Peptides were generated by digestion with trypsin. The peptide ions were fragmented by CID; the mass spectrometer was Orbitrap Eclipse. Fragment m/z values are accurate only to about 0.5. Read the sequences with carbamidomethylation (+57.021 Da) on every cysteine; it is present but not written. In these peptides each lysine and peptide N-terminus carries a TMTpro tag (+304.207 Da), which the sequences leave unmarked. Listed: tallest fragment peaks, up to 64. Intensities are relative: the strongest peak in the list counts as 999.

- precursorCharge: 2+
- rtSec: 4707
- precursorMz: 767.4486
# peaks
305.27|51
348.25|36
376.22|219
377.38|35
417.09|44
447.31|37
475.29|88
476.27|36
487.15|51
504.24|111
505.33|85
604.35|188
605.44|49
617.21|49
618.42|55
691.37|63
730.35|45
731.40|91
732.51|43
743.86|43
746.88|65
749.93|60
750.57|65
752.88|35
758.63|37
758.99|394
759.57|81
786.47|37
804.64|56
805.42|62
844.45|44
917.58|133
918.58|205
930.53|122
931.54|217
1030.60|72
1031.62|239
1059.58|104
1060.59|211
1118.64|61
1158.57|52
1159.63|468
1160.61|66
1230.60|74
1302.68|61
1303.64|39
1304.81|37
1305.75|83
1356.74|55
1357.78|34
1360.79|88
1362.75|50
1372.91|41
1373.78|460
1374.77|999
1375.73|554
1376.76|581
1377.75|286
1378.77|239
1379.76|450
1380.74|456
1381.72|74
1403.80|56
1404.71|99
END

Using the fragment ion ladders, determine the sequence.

The 2+ precursor ion, m/z 767.4486, has neutral mass 1532.883 Da.

In the y series, reading runs from the C-terminus and begins at water plus a proton (19.018):
y 417.09: +398.07 = a gap of unknown composition
y 504.24: +87.15 = S
y 730.35: +226.11 = a mass that would fit E + P, or L/I + L/I
y 930.53: +200.18 = a mass that would fit A + E, or L/I + S, or T + V
y 1059.58: +129.05 = E
y 1158.57: +98.99 = V
MH+ minus the last y ion: 375.32 = A with the terminal +304.21

b series | from N-terminus | start H+ (1.007):
b1 376.22: +375.21 = A with the terminal +304.21
b2 475.29: +99.07 = V
b3 604.35: +129.06 = E
b4 691.37: +87.02 = S
b6 917.58: +226.21 = a mass that would fit E + P, or L/I + L/I
b7 1030.60: +113.02 = L/I

Given the precursor mass, the b ion at 691.37 and the y ion at 730.35 break bonds that are 113.18 apart: L/I
Given the precursor mass, the b ion at 917.58 and the y ion at 730.35 break bonds that are 113.03 apart: L/I

From these steps alone: AVESLLLS{398.07}. L is written for L/I.

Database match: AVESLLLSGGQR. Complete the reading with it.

GGQR accounts for the 398.07 gap (calc. 398.203).
Calculated mass 1532.885 Da; observed 1532.883 Da.

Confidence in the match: secure
Fragment ions: 348.25 is a1, 376.22 is b1, 377.38 is b1 iso1, 417.09 is y4, 447.31 is a2, 475.29 is b2, 476.27 is b2 iso1, 487.15 is y5-NH3, 504.24 is y5, 604.35 is b3, 605.44 is b3 iso1, 691.37 is b4, 730.35 is y7, 758.63 is p-H2O(2+), 786.47 is b5-H2O, 917.58 is b6, 930.53 is y9, 1030.60 is b7, 1059.58 is y10, 1158.57 is y11